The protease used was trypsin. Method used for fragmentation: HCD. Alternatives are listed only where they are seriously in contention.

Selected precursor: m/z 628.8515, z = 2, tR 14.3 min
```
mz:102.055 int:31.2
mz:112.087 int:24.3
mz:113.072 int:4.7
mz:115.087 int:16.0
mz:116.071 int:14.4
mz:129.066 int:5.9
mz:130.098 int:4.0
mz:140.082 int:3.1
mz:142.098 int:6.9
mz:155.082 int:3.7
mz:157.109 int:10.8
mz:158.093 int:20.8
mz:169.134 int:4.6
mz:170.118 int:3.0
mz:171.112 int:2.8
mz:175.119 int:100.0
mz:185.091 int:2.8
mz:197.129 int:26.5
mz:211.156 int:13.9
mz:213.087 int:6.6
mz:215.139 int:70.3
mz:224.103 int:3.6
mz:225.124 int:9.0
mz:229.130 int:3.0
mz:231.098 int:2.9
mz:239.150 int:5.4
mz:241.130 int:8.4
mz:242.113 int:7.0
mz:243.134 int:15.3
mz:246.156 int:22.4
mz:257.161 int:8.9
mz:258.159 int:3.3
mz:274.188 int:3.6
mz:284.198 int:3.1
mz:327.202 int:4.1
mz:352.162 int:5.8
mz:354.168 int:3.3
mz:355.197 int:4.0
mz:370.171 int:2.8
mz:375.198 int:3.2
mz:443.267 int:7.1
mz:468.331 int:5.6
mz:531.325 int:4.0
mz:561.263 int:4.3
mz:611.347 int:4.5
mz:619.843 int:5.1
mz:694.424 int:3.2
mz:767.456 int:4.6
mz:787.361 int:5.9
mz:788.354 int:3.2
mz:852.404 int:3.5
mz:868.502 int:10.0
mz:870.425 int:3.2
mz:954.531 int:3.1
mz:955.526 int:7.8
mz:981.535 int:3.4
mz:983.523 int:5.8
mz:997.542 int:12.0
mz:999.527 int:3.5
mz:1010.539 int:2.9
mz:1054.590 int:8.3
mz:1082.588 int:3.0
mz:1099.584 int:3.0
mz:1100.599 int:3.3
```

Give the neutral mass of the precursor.
It comes to 1255.688 Da, via (m/z − 1.00728) × 2.

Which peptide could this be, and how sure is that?
EIETRPGSIVR
How sure: near certain, 99%

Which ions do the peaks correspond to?
102.06	a1
112.09	imm. R-NH3
155.08	int PG
157.11	y1-H2O
158.09	y1-NH3
175.12	y1
213.09	int ET-H2O
215.14	a2
224.10	int PGS-H2O
225.12	b2-H2O
231.10	int ET
242.11	int PGS
243.13	b2
257.16	y2-NH3
258.16	int TR
274.19	y2
354.17	b3-H2O
355.20	int PGSI
443.27	y8²⁺
531.33	y5
611.35	y6-NH3
619.84	p-H2O²⁺
767.46	y7-NH3
868.50	y8-NH3
870.43	b8
955.53	a9
983.52	b9
997.54	y9-NH3
1054.59	a10
1082.59	b10

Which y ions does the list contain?
y1, y2, y5 and y8.